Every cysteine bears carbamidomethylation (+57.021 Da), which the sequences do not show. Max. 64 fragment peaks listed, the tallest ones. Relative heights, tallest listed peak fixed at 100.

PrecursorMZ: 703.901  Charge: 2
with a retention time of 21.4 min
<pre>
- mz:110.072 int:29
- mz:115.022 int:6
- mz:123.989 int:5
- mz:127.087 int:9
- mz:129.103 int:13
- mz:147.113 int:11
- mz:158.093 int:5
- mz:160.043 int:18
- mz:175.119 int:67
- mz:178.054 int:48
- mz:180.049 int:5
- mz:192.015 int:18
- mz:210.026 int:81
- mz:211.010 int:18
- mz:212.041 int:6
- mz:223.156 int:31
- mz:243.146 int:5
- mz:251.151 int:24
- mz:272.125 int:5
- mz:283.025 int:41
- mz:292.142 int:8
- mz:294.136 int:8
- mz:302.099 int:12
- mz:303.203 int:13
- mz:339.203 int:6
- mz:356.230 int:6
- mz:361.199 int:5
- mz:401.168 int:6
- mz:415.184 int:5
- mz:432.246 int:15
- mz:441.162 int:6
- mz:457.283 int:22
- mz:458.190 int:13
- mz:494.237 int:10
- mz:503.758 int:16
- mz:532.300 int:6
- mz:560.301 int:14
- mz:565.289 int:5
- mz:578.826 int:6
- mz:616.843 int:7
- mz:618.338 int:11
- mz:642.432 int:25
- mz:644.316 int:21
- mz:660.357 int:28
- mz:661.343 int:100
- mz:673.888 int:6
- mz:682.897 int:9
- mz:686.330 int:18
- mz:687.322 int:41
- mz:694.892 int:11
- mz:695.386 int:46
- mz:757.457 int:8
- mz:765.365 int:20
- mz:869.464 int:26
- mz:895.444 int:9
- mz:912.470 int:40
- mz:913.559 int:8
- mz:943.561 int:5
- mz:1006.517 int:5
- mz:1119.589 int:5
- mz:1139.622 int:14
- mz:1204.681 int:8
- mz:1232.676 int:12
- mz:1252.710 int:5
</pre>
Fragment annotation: 175.12 y1, 642.43 y5, 757.46 y6, 913.56 y7, 457.28 y7^2, 578.83 y9^2, 251.15 b2, 494.24 b4, 765.37 b6, 1006.52 b8, 503.76 b8^2, 1119.59 b9, 560.30 b9^2, 1232.68 b10, 616.84 b10^2, 158.09 y1-17, 1139.62 y9-17, 1252.71 y10-17, 361.20 b3-18, 223.16 a2, 1204.68 a10, 694.89 prec-18^2, 695.39 prec-17^2, 110.07 imm(H)
Sequences that fit:
1) HIQDRDLQLLR | 99%
Modified residues: none | Matched intensity: 36% | Cleavages seen: 7 of 10 | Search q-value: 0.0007 | Protein match: Pyridoxine 5'-phosphate synthase (pdxJ, A0A0S4KTP9) | Residues: 50-60 | Neutral mass: 1405.787 Da | Stretches of unproven order: H1-I2, Q3-D4, L7-Q8

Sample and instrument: organism=Candidatus Nitrospira inopinata. Protein cleavage by trypsin. The mass spectrometer used was Q Exactive HF, with HCD as the fragmentation method.